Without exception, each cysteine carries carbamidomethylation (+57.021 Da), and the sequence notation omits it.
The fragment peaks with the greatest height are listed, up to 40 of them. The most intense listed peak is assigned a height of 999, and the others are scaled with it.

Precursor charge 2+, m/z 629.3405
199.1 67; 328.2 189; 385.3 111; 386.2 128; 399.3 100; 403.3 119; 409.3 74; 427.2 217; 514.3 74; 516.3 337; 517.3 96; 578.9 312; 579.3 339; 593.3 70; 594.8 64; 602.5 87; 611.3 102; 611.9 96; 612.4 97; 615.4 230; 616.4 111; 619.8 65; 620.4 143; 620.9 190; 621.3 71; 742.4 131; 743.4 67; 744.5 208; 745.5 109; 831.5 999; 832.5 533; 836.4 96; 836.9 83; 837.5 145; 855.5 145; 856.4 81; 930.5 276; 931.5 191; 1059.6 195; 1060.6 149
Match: TPEVSEVLQQK
ID confidence: 99%
Mods: none; Error: +4.1 ppm; Share of listed intensity explained: 80%; Backbone bonds with an ion: 8 of 10; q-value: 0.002; Neutral mass: 1256.666 Da; Residues whose order the peaks leave open: Q9-K11
Assignments: y3 (403.3), y4 (516.3), y5 (615.4), y6 (744.5), y7 (831.5), y8 (930.5), y9 (1059.6), y10++ (578.9), b2 (199.1), b3 (328.2), b4 (427.2), b5 (514.3), b7 (742.4), b8 (855.5), y3-H2O (385.3), y3-NH3 (386.2), b4-H2O (409.3), b8-H2O (837.5), a4 (399.3), precursor-H2O++ (620.4), y4 M+1 (517.3), y5 M+1 (616.4), b7 M+1 (743.4), y6 M+1 (745.5), y7 M+1 (832.5), b8 M+1 (856.4), y8 M+1 (931.5), y9 M+1 (1060.6)

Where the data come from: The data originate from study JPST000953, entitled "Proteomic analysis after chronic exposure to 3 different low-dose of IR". Experimental condition: organism: Oryzias latipes; material: whole body. Proteins were proteolysed with trypsin. Expect fragment mass errors of up to 0.5 m/z.